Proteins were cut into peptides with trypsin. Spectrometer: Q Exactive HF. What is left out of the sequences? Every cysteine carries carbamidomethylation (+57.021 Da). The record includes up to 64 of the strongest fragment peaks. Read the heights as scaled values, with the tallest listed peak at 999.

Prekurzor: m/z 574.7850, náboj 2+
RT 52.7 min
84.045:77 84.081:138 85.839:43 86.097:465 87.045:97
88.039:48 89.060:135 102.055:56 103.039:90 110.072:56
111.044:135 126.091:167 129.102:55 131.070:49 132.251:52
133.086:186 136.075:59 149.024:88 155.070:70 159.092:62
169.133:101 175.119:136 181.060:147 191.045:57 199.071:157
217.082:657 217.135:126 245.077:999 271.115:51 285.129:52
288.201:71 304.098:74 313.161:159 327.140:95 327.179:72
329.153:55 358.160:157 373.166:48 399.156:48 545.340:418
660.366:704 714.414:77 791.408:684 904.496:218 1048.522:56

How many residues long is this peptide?
A total of 9 residues.

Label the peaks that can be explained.
y1 at 175.12, y2 at 288.20, y4 at 545.34, y5 at 660.37, y6 at 791.41, y7 at 904.50, b2 at 245.08, b3 at 358.16, a1 at 88.04, a2 at 217.08, imm. E-H2O at 84.05, imm. L/I at 86.10, imm. E at 102.06, imm. K(ac)-NH3 at 126.09

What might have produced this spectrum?
DELMDSK(ac)LR
Chance of being right: 99%

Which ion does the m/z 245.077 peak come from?
The peak at m/z 245.077 is b2: the first 2 residues (DE), charge 1+.

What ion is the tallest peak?
m/z 245.077 represents b2, namely the first 2 residues (DE), charge 1+.

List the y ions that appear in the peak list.
y1, y2, y4, y5, y6 and y7.

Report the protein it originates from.
Vesicle-associated membrane protein-associated protein A (VAPA, Q9P0L0), residues 119 to 127.